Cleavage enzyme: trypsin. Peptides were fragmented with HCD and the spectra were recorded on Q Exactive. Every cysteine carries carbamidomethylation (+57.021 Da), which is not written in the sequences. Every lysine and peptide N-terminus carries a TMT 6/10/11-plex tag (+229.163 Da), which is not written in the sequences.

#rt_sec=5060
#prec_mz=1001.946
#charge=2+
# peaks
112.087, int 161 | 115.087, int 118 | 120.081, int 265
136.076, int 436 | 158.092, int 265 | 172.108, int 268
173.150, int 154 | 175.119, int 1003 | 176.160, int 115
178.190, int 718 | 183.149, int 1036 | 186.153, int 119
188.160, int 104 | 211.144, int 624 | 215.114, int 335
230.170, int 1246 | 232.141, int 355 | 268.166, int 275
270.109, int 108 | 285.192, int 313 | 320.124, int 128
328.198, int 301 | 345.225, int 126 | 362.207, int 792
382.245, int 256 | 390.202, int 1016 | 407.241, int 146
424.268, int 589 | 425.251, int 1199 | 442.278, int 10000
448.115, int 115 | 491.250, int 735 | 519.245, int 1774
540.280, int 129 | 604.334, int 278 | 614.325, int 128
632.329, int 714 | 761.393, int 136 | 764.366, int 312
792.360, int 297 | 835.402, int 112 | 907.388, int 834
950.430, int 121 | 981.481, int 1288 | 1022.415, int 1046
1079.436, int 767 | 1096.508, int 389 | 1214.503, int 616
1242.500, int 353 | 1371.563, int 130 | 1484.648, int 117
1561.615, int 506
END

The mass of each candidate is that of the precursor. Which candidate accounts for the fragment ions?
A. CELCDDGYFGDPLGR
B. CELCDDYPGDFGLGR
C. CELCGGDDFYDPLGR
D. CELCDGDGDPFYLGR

It's A: CELCDDGYFGDPLGR. Count the b and y ions that match: 19 for A, 14 for B, 11 for C and 12 for D.

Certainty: high
Fragment ions:
175.12: y1 +R
232.14: y2 +G
345.23: y3 +L
442.28: y4 +P
614.33: y6 +GD
761.39: y7 +F
981.48: y9 +GY
1096.51: y10 +D
1371.56: y12 +CD
1484.65: y13 +L
390.20: b1 +C
519.25: b2 +E
632.33: b3 +L
792.36: b4 +C
907.39: b5 +D
1022.42: b6 +D
1079.44: b7 +G
1242.50: b8 +Y
1561.62: b11 +FGD
158.09: y1-NH3
215.11: y2-NH3
328.20: y3-NH3
424.27: y4-H2O
425.25: y4-NH3
540.28: y5-NH3
362.21: a1
604.33: a3
764.37: a4
1214.50: a8
183.15: int(PL-CO)
211.14: int(PL)
268.17: int(PLG)
270.11: int(GDP)
320.12: int(FGD)
448.12: int(CDDG)
112.09: imm(R-NH3)
120.08: imm(F)
136.08: imm(Y)
230.17: intact tag